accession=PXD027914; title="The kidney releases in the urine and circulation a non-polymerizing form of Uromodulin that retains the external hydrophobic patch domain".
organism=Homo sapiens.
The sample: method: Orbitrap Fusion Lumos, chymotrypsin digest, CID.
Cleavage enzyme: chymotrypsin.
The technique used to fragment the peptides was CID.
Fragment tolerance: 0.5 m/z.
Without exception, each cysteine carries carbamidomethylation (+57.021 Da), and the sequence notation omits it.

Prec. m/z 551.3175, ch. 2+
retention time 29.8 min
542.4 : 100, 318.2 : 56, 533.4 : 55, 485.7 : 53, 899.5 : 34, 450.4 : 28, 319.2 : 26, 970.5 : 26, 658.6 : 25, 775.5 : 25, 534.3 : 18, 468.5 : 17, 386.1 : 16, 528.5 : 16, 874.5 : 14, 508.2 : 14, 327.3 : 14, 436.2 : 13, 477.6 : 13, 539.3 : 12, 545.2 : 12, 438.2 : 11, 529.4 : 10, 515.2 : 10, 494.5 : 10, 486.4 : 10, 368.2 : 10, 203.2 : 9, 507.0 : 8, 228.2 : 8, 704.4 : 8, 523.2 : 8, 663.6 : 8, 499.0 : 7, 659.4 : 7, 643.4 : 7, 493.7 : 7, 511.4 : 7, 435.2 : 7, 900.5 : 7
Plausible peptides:
#1 NLVASGGTAKAL	99%
Modifications: none; Error: +1.3 ppm; Matched intensity: 33%; Bond coverage: 6 of 11; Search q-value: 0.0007; Source protein: Bifunctional purine biosynthesis protein ATIC (ATIC, P31939); Position in protein: 30-41; Protein's organism: Homo sapiens
Assignments:
y2: 203.2
b2: 228.2
b3: 327.3
b10++: 450.4
b11++ or y11-H2O++: 485.7
y5-NH3: 486.4
y11++: 494.5
y8: 704.4
y9: 775.5
y10: 874.5
b10: 899.5
b10 M+1: 900.5
b11: 970.5